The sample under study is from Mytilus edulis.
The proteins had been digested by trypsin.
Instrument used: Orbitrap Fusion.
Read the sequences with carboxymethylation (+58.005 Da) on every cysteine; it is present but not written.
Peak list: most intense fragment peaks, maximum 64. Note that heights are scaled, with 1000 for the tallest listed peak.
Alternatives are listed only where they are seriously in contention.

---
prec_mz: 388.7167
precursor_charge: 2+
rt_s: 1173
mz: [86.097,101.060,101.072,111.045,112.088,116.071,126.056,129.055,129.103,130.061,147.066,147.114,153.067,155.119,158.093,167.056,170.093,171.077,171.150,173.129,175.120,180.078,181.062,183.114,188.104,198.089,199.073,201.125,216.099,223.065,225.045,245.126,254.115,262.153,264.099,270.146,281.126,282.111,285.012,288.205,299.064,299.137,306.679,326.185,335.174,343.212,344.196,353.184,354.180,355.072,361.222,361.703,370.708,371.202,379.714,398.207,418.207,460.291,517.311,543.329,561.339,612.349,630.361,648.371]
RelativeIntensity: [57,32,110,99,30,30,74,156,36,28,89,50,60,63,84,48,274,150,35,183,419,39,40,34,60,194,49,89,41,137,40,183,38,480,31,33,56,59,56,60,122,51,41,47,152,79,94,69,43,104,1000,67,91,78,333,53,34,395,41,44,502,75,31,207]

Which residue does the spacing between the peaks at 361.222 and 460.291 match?
For a gap of 99.069, the match is valine (V), with residue mass 99.068.

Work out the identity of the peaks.
175.120 (y1), 262.153 (y2), 361.222 (y3), 460.291 (y4), 561.339 (y5), 648.371 (y6), 216.099 (b2), 158.093 (y1-NH3), 245.126 (y2-NH3), 343.212 (y3-H2O), 344.196 (y3-NH3), 543.329 (y5-H2O), 630.361 (y6-H2O), 198.089 (b2-H2O), 199.073 (b2-NH3), 299.137 (b3-H2O), 398.207 (b4-H2O), 101.072 (a1), 188.104 (a2), 379.714 (parent-H2O++), 173.129 (int TV-CO), 183.114 (int TV-H2O), 201.125 (int TV), 112.088 (imm. R-NH3)

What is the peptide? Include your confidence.
QSTVVSR
Est. probability: 99%

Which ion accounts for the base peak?
The ion at m/z 361.222 is y3, corresponding to the last 3 residues (VSR), charge 1+.

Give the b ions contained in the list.
b2.

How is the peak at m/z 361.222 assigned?
The signal at m/z 361.222 is annotated y3: the last 3 residues (VSR), charge 1+.